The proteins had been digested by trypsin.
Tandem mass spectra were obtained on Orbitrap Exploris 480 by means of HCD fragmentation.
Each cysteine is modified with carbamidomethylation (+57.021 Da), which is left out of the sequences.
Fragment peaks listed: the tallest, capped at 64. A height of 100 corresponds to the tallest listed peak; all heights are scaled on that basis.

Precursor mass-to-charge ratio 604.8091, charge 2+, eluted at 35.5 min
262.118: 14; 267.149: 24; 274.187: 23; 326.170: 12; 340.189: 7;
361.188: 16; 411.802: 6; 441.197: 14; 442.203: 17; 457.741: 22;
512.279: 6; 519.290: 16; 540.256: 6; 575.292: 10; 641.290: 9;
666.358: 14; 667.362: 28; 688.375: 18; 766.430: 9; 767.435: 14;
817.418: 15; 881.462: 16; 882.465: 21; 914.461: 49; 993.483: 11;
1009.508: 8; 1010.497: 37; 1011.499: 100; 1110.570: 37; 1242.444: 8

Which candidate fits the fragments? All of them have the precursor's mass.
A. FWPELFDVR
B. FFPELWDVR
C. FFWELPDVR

Final answer: B, FFPELWDVR.

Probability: 99%
Ions assigned: 267.149 is a2 | 274.187 is y2 | 457.741 is y7²⁺ | 575.292 is y4 | 641.290 is internal PELWD | 688.375 is y5 | 817.418 is y6 | 914.461 is y7